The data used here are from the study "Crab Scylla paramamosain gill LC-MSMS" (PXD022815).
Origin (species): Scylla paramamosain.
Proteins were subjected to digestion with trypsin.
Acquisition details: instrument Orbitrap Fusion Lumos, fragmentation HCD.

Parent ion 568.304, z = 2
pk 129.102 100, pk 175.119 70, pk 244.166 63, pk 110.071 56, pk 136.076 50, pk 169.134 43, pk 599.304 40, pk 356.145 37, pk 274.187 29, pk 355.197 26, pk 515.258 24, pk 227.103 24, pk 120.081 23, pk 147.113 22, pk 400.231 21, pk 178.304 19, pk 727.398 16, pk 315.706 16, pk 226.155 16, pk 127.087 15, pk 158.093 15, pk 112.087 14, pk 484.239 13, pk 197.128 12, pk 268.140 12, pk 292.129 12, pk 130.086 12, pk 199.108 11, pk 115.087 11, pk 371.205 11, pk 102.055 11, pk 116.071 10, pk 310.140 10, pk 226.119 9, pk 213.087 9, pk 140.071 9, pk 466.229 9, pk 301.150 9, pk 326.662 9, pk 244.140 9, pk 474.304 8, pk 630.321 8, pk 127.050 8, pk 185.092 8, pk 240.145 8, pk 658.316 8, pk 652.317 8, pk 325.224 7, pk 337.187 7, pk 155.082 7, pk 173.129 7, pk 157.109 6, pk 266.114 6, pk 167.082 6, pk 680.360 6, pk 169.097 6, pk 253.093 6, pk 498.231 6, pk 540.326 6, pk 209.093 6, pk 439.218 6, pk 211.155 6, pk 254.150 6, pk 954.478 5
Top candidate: [Gln->pyro-Glu]-QTPVKPEEPK (almost certain, 99%)
Formula: C51H82N12O17
Matched intensity: 37%
Bond coverage: 6 of 9
Source protein: Uncharacterized protein (O3P69_001534, A0AAW0UY49)
Protein positions: 412-421
Stretches of unproven order: Q1-T2, P6-E8
Explained peaks: 129.102: y_1-H2O; 244.166: y_2; 599.304: y_5; 356.145: PEE internal; 355.197: y_3-H2O; 147.113: y_1; 727.398: y_6; 226.155: y_2-H2O; 484.239: y_4-H2O; 292.129: b_3-H2O; 130.086: y_1-NH3; 102.055: immonium E; 310.140: b_3; 213.087: b_2; 185.092: a_2; 325.224: PVK internal; 680.360: PVKPEE internal